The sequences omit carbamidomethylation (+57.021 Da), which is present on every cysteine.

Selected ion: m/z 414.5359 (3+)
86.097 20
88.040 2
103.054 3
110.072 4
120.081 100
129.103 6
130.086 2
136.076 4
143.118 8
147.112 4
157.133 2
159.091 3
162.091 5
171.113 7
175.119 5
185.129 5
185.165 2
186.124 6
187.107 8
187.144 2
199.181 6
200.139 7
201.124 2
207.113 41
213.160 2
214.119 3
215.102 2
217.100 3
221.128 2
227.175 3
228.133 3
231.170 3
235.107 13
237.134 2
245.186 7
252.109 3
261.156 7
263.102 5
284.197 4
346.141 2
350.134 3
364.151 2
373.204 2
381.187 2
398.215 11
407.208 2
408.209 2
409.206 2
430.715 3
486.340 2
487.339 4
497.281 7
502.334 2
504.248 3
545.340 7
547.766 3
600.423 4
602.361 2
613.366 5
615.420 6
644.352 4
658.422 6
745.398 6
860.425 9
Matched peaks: 147.112 [y1 +K]; 261.156 [y2 +N]; 398.215 [y3 +H]; 497.281 [y4 +V]; 644.352 [y5 +F]; 745.398 [y6 +T]; 373.204 [y6++]; 860.425 [y7 +D]; 430.715 [y7++]; 504.248 [y8++ +F]; 547.766 [y9++ +S]; 235.107 [b2 +FS]; 129.103 [y1-H2O]; 130.086 [y1-NH3]; 381.187 [y3-NH3]; 207.113 [a2]; 237.134 [int. VH]; 252.109 [int. HN]; 263.102 [int. FD]; 346.141 [int. FDT-H2O]; 350.134 [int. SFD]; 364.151 [int. FDT]; 88.040 [imm(D)]; 110.072 [imm(H)]; 120.081 [imm(F)]
First choice: FSFDTFVHNK [99%]
Modified residues: none; Chemical formula: C59H80N14O16; Monoisotopic mass: 1240.5877 Da; Precursor mass error: -1.4 ppm; Share of listed intensity explained: 59%; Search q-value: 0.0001; Precursor neutral mass: 1240.586 Da; Order not fixed by the main ion series: none

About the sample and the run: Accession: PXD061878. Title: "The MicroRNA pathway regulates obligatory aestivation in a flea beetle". Organism(s): Psylliodes chrysocephalus. The sample: material: whole body, adult females (pool of 4). The proteins were cleaved with trypsin. MS2 spectra: HCD, acquired on Q Exactive.